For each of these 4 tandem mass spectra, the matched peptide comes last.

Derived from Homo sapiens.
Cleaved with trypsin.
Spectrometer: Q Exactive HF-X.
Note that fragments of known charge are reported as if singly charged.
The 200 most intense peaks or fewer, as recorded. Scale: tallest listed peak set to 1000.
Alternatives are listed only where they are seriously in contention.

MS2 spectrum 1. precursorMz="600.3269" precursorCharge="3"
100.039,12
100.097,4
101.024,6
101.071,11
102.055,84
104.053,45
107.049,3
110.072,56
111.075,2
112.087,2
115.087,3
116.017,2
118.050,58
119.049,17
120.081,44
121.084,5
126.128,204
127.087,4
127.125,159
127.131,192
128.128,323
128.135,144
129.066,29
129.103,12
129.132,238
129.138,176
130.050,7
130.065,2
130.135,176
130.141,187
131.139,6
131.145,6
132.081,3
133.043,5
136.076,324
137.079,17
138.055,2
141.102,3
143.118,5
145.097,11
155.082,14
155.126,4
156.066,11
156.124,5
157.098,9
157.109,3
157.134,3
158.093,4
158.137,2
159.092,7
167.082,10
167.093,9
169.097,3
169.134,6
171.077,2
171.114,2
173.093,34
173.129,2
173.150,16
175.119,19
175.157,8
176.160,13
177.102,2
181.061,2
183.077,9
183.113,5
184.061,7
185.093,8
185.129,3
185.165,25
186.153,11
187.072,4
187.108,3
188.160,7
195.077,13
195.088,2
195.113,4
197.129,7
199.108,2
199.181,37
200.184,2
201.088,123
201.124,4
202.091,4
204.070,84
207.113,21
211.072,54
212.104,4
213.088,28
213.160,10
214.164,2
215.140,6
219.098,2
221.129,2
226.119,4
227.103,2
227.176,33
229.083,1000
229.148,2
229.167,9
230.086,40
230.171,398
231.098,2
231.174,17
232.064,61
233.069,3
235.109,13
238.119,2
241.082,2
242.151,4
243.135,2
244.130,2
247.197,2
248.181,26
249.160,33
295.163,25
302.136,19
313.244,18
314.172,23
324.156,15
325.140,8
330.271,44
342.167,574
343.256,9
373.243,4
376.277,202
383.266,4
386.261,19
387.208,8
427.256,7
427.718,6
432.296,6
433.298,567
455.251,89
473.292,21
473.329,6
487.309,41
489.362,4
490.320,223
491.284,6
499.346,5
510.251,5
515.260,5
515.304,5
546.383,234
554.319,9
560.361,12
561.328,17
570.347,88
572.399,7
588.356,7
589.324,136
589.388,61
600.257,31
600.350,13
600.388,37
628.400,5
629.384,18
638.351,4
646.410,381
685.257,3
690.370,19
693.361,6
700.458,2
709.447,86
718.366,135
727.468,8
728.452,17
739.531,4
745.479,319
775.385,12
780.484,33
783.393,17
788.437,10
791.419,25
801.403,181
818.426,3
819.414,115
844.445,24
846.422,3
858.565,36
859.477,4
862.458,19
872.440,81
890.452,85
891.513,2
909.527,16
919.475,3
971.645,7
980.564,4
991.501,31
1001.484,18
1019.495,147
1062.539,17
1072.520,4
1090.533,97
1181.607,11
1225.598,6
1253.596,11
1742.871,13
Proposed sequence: [TMT6plex]-MK[Succinyl]ETAEAYLGK[TMT6plex]
Match confidence: strong, 90%
What each peak is:
| m/z | ion |
|---|---|
| 102.055 | immonium E |
| 104.053 | immonium M |
| 126.128 | tag reporter |
| 127.125 | tag reporter |
| 127.131 | tag reporter |
| 128.128 | tag reporter |
| 128.135 | tag reporter |
| 129.132 | tag reporter |
| 129.138 | tag reporter |
| 130.135 | tag reporter |
| 130.141 | tag reporter |
| 131.139 | tag reporter |
| 131.145 | tag reporter |
| 136.076 | immonium Y |
| 137.079 | immonium Y isotope |
| 230.171 | tag ion |
| 231.174 | tag ion isotope |
| 295.163 | b2++ |
| 302.136 | internal-ETA |
| 376.277 | y1 |
| 433.298 | y2 |
| 510.251 | b6++ |
| 546.383 | y3 |
| 561.328 | a2 |
| 589.324 | b2 |
| 690.370 | a3 |
| 709.447 | y4 |
| 718.366 | b3 |
| 780.484 | y5 |
| 791.419 | a4 |
| 801.403 | b4-H2O |
| 819.414 | b4 |
| 862.458 | a5 |
| 872.440 | b5-H2O |
| 890.452 | b5 |
| 891.513 | y6-H2O |
| 909.527 | y6 |
| 980.564 | y7 |
| 991.501 | a6 |
| 1001.484 | b6-H2O |
| 1019.495 | b6 |
| 1062.539 | a7 |
| 1072.520 | b7-H2O |
| 1090.533 | b7 |
| 1225.598 | a8 |
| 1253.596 | b8 |

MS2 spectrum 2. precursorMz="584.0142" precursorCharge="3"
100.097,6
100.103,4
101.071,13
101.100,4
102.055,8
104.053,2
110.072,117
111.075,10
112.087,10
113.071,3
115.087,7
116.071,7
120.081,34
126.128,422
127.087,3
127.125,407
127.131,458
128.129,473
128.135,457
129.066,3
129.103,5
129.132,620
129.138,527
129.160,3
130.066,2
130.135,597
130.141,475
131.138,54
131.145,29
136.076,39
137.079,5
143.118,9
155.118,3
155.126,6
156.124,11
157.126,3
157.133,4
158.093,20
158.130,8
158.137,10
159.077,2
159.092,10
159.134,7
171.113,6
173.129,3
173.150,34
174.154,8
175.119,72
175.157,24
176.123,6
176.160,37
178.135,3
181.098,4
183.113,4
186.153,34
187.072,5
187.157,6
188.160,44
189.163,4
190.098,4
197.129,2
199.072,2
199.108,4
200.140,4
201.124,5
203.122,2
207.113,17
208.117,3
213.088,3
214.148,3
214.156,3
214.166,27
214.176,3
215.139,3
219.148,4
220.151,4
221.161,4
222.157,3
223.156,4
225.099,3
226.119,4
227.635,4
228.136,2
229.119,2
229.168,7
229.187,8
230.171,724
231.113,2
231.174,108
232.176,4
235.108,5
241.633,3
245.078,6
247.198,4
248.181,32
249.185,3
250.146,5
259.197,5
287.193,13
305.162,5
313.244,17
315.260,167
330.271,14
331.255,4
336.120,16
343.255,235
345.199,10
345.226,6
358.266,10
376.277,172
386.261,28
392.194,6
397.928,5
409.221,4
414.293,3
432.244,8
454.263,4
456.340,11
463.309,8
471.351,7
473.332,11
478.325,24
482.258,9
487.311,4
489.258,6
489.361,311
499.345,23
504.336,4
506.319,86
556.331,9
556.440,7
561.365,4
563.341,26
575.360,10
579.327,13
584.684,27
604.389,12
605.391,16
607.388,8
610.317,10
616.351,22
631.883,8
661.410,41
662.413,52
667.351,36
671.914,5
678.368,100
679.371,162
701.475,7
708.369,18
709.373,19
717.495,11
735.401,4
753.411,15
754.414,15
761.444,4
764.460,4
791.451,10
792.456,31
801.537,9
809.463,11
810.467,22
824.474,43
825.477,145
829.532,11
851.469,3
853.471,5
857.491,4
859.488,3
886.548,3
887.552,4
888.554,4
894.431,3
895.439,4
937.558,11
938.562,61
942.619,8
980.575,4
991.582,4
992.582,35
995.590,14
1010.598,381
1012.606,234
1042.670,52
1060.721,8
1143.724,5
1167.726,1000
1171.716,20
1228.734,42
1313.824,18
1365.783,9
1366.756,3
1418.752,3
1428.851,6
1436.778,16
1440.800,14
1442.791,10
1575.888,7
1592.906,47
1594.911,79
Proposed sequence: [TMT6plex]-GVLK[TMT6plex]ADEGISFR
Match confidence: strong, 85%
What each peak is:
| m/z | ion |
|---|---|
| 102.055 | immonium E |
| 112.087 | immonium R-NH3 |
| 120.081 | immonium F |
| 126.128 | tag reporter |
| 127.125 | tag reporter |
| 127.131 | tag reporter |
| 128.129 | tag reporter |
| 128.135 | tag reporter |
| 129.132 | tag reporter |
| 129.138 | tag reporter |
| 130.135 | tag reporter |
| 130.141 | tag reporter |
| 131.138 | tag reporter |
| 131.145 | tag reporter |
| 158.093 | y1-NH3 |
| 175.119 | y1 |
| 176.123 | y1 isotope |
| 230.171 | tag ion |
| 231.174 | tag ion isotope |
| 232.176 | tag ion 2nd isotope |
| 259.197 | a1 |
| 287.193 | b1 |
| 305.162 | y2-NH3 |
| 358.266 | a2 |
| 386.261 | b2 |
| 392.194 | y3-NH3 |
| 409.221 | y3 |
| 471.351 | a3 |
| 499.345 | b3 |
| 579.327 | y5 |
| 662.413 | b9-H2O++ |
| 708.369 | y6 |
| 894.431 | y8 |
| 1042.670 | b6 |
| 1143.724 | a7 |
| 1171.716 | b7 |
| 1228.734 | b8 |
| 1428.851 | b10 |

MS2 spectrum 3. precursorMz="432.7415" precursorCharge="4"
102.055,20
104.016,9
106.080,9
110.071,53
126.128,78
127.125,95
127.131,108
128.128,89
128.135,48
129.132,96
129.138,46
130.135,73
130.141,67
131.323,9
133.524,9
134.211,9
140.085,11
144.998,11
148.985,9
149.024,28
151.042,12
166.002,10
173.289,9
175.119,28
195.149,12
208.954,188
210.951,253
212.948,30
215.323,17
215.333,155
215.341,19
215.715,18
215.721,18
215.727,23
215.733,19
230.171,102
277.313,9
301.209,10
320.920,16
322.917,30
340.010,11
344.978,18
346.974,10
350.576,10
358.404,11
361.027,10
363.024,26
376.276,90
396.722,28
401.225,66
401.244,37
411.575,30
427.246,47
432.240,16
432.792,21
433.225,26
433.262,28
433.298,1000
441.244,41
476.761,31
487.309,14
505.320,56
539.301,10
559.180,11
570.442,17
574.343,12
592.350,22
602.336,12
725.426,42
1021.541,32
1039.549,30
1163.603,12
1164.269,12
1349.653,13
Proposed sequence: GSK[TMT6plex]GGHGAASPSEK[TMT6plex]
Match confidence: strong, 90%
What each peak is:
| m/z | ion |
|---|---|
| 102.055 | immonium E |
| 110.071 | immonium H |
| 126.128 | tag reporter |
| 127.125 | tag reporter |
| 127.131 | tag reporter |
| 128.128 | tag reporter |
| 128.135 | tag reporter |
| 129.132 | tag reporter |
| 129.138 | tag reporter |
| 130.135 | tag reporter |
| 130.141 | tag reporter |
| 230.171 | tag ion |
| 376.276 | y1 |
| 396.722 | b7-H2O++ |
| 441.244 | b8++ |
| 476.761 | b9++ |
| 487.309 | y2-H2O |
| 505.320 | y2 |
| 574.343 | y3-H2O |
| 592.350 | y3 |
| 1021.541 | b10-H2O |
| 1039.549 | b10 |

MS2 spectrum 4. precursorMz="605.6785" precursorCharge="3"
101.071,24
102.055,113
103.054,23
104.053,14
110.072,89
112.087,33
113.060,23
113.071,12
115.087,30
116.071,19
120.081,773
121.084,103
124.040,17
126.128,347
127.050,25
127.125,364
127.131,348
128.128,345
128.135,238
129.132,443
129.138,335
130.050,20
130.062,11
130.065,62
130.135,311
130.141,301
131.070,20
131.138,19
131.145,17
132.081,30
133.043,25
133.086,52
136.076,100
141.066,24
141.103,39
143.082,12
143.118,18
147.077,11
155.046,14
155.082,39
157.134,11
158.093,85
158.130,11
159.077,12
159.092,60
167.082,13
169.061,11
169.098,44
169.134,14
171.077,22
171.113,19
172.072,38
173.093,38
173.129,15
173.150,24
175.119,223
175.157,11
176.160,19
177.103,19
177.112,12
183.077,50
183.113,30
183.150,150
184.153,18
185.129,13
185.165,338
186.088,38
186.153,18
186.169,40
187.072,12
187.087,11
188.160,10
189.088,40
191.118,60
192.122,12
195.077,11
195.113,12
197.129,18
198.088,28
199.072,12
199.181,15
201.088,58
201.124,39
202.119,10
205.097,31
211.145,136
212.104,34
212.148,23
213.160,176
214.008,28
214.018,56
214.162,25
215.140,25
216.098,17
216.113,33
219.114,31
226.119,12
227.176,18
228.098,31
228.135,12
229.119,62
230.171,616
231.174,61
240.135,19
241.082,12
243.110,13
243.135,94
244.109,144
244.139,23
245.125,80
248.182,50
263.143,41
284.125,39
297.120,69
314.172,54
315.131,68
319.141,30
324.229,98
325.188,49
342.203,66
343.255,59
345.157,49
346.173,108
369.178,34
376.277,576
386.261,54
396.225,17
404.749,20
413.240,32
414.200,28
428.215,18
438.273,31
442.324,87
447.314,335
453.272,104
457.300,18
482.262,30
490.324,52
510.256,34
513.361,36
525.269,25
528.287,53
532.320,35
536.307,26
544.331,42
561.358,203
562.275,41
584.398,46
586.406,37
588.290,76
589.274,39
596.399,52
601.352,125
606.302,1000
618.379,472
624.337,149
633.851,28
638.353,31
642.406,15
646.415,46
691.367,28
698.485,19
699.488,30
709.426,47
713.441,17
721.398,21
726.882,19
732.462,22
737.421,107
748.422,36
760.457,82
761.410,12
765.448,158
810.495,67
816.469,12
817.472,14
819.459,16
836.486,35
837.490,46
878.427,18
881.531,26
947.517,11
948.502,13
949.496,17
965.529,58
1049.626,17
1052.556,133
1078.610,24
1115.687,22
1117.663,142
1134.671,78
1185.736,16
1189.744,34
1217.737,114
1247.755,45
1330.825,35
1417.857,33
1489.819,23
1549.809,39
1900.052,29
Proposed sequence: IVEANPLLEAFGNAK[TMT6plex]
Match confidence: very strong, 99%
What each peak is:
| m/z | ion |
|---|---|
| 102.055 | immonium E |
| 120.081 | immonium F |
| 121.084 | immonium F isotope |
| 126.128 | tag reporter |
| 127.125 | tag reporter |
| 127.131 | tag reporter |
| 128.128 | tag reporter |
| 128.135 | tag reporter |
| 129.132 | tag reporter |
| 129.138 | tag reporter |
| 130.135 | tag reporter |
| 130.141 | tag reporter |
| 131.138 | tag reporter |
| 131.145 | tag reporter |
| 158.093 | internal-AN-CO |
| 172.072 | internal-GN |
| 173.093 | internal-EA-CO |
| 177.103 | internal-FG-CO |
| 183.077 | internal-EA-H2O |
| 183.150 | internal-PL-CO |
| 184.153 | internal-PL-CO isotope |
| 185.165 | a2 |
| 186.088 | internal-AN |
| 186.169 | a2 isotope |
| 191.118 | internal-AF-CO |
| 192.122 | internal-AF-CO isotope |
| 199.181 | internal-LL-CO |
| 201.088 | internal-EA |
| 201.124 | internal-VE-CO |
| 205.097 | internal-FG |
| 211.145 | internal-PL |
| 212.104 | internal-NP |
| 212.148 | internal-PL isotope |
| 213.160 | b2 |
| 214.162 | b2 isotope |
| 215.140 | internal-LE-CO |
| 219.114 | internal-AF |
| 227.176 | internal-LL |
| 229.119 | internal-VE |
| 230.171 | tag ion |
| 231.174 | tag ion isotope |
| 243.110 | internal-GNA |
| 243.135 | internal-LE |
| 244.139 | internal-LE isotope |
| 297.120 | internal-EAN-H2O |
| 314.172 | internal-LEA |
| 315.131 | internal-EAN |
| 319.141 | internal-FGN |
| 324.229 | internal-PLL |
| 325.188 | internal-NPL |
| 342.203 | b3 |
| 376.277 | y1 |
| 396.225 | internal-ANPL |
| 413.240 | b4 |
| 414.200 | internal-VEAN |
| 438.273 | internal-NPLL |
| 447.314 | y2 |
| 453.272 | internal-PLLE |
| 510.256 | b5-NH3 |
| 544.331 | y3-NH3 |
| 561.358 | y3 |
| 601.352 | y4-NH3 |
| 618.379 | y4 |
| 624.337 | b6 |
| 709.426 | a7 |
| 737.421 | b7 |
| 748.422 | y5-NH3 |
| 765.448 | y5 |
| 819.459 | y6-NH3 |
| 836.486 | y6 |
| 947.517 | y7-H2O |
| 948.502 | y7-NH3 |
| 965.529 | y7 |
| 1078.610 | y8 |